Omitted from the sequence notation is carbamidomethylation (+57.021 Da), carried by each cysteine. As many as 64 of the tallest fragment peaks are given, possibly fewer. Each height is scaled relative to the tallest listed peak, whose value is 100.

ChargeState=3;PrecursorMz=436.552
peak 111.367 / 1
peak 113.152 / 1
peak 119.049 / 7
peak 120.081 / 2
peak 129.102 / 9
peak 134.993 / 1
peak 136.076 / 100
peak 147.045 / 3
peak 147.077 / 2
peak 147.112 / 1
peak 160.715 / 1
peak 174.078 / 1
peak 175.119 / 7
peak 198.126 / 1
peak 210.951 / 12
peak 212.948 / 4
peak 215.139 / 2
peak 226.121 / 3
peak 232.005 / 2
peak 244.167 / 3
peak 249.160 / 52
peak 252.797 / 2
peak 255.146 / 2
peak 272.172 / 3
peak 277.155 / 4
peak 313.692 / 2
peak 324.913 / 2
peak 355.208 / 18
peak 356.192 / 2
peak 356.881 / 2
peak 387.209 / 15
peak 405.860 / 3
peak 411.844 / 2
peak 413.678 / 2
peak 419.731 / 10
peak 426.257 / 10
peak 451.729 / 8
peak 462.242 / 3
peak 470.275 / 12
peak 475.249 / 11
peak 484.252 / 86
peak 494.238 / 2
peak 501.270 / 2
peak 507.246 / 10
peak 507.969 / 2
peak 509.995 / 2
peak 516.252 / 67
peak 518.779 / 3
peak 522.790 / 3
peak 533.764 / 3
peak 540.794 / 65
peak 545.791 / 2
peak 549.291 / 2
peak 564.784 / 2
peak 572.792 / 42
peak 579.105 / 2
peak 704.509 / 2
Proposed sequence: YLEEM[+15.9949]RPTPR
Reliability: 99%
Molecular formula: C56H90N16O18S
Theoretical neutral mass: 1306.6340 Da
Organism: Homo sapiens
Precursor neutral mass: 1306.634 Da
Fragment matches: 136.076: immonium Y, 484.252: y8-64^2, 516.252: y8^2, 540.794: y9-64^2, 249.160: a2, 572.792: y9^2, 355.208: y3-18, 387.209: y6^2, 470.275: y4, 419.731: y7-64^2, 507.246: y8-18^2, 451.729: y7^2, 175.119: y1, 277.155: b2, 272.172: y2, 255.146: y2-17, 356.192: y3-17, 313.692: y5^2

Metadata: Derived from Homo sapiens. For these spectra the fragmentation method was HCD.